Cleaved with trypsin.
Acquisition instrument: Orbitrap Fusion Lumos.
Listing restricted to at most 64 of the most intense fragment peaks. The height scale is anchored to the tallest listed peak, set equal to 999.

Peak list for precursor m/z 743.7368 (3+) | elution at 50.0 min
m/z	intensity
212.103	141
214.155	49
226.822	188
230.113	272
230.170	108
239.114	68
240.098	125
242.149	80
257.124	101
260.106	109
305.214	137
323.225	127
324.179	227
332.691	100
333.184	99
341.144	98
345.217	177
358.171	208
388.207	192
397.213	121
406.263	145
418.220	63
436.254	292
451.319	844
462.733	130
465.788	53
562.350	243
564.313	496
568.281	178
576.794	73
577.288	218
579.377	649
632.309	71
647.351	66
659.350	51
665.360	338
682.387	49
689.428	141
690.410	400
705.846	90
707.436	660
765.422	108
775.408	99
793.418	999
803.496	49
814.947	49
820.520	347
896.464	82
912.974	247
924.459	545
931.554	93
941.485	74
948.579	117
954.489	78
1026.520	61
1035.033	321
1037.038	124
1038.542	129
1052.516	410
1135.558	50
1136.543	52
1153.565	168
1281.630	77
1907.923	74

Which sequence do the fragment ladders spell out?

From precursor m/z 743.7368 and charge 3+, the neutral mass comes to 2228.189 Da.

y-ion series, C-terminus onward, starting at 19.018 (water plus a proton):
y1 451.319: +432.301 = K(+304.21)
y2 579.377: +128.058 = Q
y3 707.436: +128.059 = Q
y4 820.520: +113.084 = L/I
y5 948.579: +128.059 = Q
From the end of the y ladder to the whole peptide (MH+): 1280.62 = an unread stretch

In the b series, reading runs from the N-terminus and begins at a proton (1.007):
b1 436.254: +435.247 = M with the terminal +304.21
b2 564.313: +128.059 = Q
b3 665.360: +101.047 = T
b4 793.418: +128.058 = Q
b5 924.459: +131.041 = M
b6 1052.516: +128.057 = Q
b7 1153.565: +101.049 = T
b8 1281.630: +128.065 = Q

The matching sequence is (tmtpro)-MQTQMQTQQIQQK(tmtpro), which has a calculated mass of 2228.190 Da. Telling L from I takes more than these masses.

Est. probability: 99%
Explained peaks: 212.103 is internal QT-H2O; 214.155 is internal QI-CO; 230.113 is internal QT; 242.149 is internal QI; 257.124 is internal QQ; 260.106 is internal QM; 305.214 is whole tag; 358.171 is internal QTQ; 436.254 is b1+; 451.319 is y1+; 562.350 is y2-NH3+; 564.313 is b2+; 579.377 is y2+; 647.351 is b3-H2O+; 665.360 is b3+; 689.428 is y3-H2O+; 690.410 is y3-NH3+; 707.436 is y3+; 765.422 is a4+; 775.408 is b4-H2O+; 793.418 is b4+; 803.496 is y4-NH3+; 820.520 is y4+; 896.464 is a5+; 924.459 is b5+; 931.554 is y5-NH3+; 948.579 is y5+; 1052.516 is b6+; 1135.558 is b7-H2O+; 1136.543 is b7-NH3+; 1153.565 is b7+; 1281.630 is b8+